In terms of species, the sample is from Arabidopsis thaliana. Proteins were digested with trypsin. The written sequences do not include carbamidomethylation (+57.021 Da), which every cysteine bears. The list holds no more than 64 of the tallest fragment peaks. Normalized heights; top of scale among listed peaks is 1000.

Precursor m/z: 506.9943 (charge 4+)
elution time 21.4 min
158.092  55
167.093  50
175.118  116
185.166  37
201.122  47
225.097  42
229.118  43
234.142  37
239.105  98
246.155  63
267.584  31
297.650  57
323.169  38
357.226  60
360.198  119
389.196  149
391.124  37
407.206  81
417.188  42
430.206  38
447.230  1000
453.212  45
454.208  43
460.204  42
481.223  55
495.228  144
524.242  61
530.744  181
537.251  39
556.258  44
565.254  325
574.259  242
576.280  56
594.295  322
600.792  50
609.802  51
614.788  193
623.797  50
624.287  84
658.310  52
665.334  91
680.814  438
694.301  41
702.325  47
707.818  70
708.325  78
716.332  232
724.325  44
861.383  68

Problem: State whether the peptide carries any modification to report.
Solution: Modifications to report: none.

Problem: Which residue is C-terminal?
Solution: Arginine (R).

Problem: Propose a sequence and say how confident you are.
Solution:
- VESHAAEHQASVNAFSNAR, very high

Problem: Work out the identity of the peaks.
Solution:
175.118	y_1+ +R
246.155	y_2+ +A
360.198	y_3+ +N
447.230	y_4+ +S
594.295	y_5+ +F
297.650	y_5++
665.334	y_6+ +A
229.118	b_2+ +VE
453.212	b_4+ +SH
524.242	b_5+ +A
724.325	b_7+ +AE
861.383	b_8+ +H
495.228	b_9++ +Q
530.744	b_10++ +A
574.259	b_11++ +S
623.797	b_12++ +V
680.814	b_13++ +N
454.208	b_13+++
716.332	b_14++ +A
158.092	y_1-NH3+
430.206	y_4-NH3+
576.280	y_5-H2O+
565.254	b_11-H2O++
614.788	b_12-H2O++
707.818	b_14-NH3++
201.122	a_2+
225.097	internal-SH
708.325	b_14-NH3++ 13C